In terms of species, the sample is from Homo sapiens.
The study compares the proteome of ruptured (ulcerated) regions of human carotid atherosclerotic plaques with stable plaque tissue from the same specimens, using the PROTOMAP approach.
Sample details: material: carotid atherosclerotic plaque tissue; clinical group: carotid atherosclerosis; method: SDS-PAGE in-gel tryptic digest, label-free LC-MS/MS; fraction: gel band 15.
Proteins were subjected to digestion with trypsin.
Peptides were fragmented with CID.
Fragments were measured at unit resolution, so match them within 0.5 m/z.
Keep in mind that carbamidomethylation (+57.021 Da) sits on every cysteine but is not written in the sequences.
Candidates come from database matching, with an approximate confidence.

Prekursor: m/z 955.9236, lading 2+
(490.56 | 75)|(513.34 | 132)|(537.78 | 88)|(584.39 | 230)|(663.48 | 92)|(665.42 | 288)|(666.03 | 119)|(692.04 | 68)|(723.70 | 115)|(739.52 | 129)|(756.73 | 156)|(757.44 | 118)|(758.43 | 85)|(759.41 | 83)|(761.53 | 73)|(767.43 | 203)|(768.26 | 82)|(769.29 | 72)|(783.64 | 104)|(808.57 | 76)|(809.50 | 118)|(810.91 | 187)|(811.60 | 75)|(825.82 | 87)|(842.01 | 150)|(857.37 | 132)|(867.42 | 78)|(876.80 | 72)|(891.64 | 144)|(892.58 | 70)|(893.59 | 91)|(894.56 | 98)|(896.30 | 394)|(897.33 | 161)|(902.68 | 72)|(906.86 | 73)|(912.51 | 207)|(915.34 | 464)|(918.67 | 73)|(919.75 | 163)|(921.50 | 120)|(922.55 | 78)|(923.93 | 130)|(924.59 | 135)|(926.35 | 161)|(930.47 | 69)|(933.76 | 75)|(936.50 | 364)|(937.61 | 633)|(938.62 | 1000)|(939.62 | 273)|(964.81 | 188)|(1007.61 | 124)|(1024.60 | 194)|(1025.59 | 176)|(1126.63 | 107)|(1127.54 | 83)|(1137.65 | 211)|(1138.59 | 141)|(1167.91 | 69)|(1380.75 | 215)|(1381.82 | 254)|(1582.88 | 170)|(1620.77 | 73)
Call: QTVSDNELQEM[Oxidation]SNQGSK
Estimated confidence: 99%
Modifications: oxidation on M11 | Precursor error: +0.2 ppm | Share of listed intensity explained: 22% | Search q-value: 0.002 | Protein match: Clusterin (CLU, P10909) | Location: 24-40 | Protein's organism: Homo sapiens | Termini: one end was not made by the enzyme | Order not shown by the fragments: Q1-V3, S4-D5, N6-E7, M11-Q14, G15-K17
Ion assignments:
513.34	b5-H2O
757.44	b7-NH3
767.43	y7
768.26	y7 M+1
896.30	y8
897.33	y8 M+1
1024.60	y9
1126.63	b10-H2O
1127.54	b10-H2O M+1
1137.65	y10
1138.59	y10 M+1
1380.75	y12
1582.88	y14
1620.77	b14